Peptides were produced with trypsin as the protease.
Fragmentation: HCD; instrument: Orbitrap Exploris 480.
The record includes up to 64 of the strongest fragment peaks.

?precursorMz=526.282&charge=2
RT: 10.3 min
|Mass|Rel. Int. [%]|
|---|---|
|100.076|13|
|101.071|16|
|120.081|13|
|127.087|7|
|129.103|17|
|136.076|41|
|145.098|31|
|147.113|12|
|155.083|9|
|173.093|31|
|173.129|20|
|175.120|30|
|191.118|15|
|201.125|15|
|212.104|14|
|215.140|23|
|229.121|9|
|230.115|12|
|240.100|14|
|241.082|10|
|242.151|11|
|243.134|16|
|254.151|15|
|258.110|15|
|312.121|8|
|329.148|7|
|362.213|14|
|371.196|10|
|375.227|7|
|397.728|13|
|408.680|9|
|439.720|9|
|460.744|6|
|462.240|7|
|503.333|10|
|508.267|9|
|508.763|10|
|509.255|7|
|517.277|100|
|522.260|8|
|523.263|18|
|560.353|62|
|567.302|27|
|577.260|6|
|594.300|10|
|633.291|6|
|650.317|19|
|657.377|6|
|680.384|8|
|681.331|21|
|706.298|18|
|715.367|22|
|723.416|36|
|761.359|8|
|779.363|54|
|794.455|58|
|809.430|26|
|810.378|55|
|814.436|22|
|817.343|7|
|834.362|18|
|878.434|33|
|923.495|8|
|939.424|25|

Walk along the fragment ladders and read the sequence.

The neutral mass of the precursor (m/z 526.282, 2+) is 1050.549 Da.

y-ion series, C-terminus onward, starting at 19.018 (water plus a proton):
y1 175.120: +156.102 = R
y ion 503.333: +328.213 = an open gap
y ion 560.353: +57.020 = G
y ion 723.416: +163.063 = Y
y ion 794.455: +71.039 = A
y ion 923.495: +129.040 = E
Step from the final y ion to the whole peptide (MH+): 128.06 = Q

From a start of one proton (1.007), the b ions read from the N-terminal end:
b2 258.110: +257.103 = a gap (could be A + W, or E + Q, in either order)
b3 329.148: +71.038 = A

Putting the steps together: QEAYG[gap 328.213]R. This is not a full sequence.

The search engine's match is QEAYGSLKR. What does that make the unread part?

328.213: SLK, 328.211 by calculation
Peptide mass: 1050.546 Da (calculated).

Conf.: very high
Ion assignments:
m/z 517.277: p-H2O^2+
m/z 560.353: y5
m/z 794.455: y7
m/z 136.076: imm. Y
m/z 723.416: y6
m/z 175.120: y1
m/z 101.071: a1
m/z 258.110: b2
m/z 362.213: y6^2+
m/z 240.100: b2-H2O
m/z 397.728: y7^2+
m/z 230.115: a2
m/z 241.082: b2-NH3
m/z 503.333: y4
m/z 923.495: y8
m/z 312.121: b3-NH3
m/z 329.148: b3
Further peaks fit a co-eluting peptide: ATVEQM[Oxidation]VEK (2+, m/z 525.76): y1 147.113, b2 173.093, y3 375.227, y4 522.260, y5 650.317, y6 779.363, y7 878.434